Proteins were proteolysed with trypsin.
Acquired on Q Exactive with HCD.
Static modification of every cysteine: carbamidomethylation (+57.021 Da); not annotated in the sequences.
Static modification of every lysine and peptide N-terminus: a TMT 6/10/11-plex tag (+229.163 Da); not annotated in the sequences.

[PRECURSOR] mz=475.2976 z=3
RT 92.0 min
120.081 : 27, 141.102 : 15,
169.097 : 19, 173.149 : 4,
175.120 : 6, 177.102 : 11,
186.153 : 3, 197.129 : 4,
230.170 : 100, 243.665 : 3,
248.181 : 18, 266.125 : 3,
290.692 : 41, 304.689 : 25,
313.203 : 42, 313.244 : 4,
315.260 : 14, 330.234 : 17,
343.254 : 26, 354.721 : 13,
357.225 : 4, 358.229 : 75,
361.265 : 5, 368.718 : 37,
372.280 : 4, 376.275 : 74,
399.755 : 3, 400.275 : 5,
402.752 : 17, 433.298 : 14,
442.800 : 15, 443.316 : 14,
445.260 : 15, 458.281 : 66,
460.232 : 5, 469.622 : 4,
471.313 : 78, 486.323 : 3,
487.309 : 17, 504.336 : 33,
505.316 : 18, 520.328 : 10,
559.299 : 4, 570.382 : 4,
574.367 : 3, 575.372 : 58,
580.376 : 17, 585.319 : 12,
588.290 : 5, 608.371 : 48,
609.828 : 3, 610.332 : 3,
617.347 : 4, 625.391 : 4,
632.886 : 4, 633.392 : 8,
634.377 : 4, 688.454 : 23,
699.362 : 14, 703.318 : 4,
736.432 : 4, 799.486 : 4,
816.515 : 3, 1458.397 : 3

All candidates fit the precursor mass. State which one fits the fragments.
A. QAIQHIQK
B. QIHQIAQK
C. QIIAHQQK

B - QIHQIAQK.

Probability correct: 99%
What each peak is:
376.275,y1
504.336,y2
575.372,y3
688.454,y4
816.515,y5
358.229,b1
471.313,b2
608.371,b3
304.689,b3++
736.432,b4
368.718,b4++
486.323,y2-H2O
487.309,y2-NH3
799.486,y5-NH3
330.234,a1
443.316,a2
580.376,a3
469.622,precursor-NH3+++
266.125,HQ internal
230.170,intact tag